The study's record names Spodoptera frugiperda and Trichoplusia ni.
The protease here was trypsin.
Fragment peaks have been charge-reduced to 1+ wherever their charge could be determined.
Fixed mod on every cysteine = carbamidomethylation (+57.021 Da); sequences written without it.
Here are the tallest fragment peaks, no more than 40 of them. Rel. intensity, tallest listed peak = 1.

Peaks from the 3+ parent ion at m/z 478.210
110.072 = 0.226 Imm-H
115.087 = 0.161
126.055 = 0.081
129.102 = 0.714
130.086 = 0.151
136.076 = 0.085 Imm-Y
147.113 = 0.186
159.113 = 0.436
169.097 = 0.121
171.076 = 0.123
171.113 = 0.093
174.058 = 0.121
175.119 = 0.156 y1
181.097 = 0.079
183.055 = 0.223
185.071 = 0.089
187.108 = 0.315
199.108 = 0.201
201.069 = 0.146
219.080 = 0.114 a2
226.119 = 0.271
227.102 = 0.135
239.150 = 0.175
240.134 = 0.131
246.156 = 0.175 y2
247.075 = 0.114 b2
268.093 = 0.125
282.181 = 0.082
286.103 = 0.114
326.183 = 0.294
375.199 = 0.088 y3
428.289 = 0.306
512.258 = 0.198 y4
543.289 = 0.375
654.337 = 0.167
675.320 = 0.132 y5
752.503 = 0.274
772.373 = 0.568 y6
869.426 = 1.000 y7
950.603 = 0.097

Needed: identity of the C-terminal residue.
Residue: arginine (R).

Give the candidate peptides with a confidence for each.
1) MDSTEPPYHEAR (0.99)

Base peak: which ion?
mz=869.426; ion=y7; description=the last 7 residues (PPYHEAR), charge 1+

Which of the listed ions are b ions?
b2.